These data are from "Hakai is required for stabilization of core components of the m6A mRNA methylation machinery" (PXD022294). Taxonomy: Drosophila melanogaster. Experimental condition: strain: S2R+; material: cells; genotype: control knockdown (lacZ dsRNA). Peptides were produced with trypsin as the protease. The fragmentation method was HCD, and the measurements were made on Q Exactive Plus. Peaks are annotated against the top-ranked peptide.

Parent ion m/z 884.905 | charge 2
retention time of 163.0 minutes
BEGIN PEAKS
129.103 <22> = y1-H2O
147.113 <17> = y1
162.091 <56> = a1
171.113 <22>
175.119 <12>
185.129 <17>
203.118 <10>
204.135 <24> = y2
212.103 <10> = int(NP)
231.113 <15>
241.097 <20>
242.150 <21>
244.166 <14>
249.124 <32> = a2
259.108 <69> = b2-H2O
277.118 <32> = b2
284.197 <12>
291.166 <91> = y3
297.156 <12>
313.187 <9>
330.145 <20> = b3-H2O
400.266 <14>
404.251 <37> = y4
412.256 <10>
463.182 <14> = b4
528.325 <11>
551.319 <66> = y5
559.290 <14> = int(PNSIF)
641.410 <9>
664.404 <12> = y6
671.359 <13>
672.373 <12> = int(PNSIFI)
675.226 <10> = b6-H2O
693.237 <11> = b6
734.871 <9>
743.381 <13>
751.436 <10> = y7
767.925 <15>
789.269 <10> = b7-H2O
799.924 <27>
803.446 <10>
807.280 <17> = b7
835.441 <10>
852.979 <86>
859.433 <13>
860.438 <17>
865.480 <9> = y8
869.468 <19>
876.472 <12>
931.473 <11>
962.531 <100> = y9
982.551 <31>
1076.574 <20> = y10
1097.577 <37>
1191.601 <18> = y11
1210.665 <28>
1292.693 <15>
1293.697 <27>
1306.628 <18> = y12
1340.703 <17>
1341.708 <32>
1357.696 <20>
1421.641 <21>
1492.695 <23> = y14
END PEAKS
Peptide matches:
1) (ac)-FSADDDNPNSIFISGK (confidence 70%)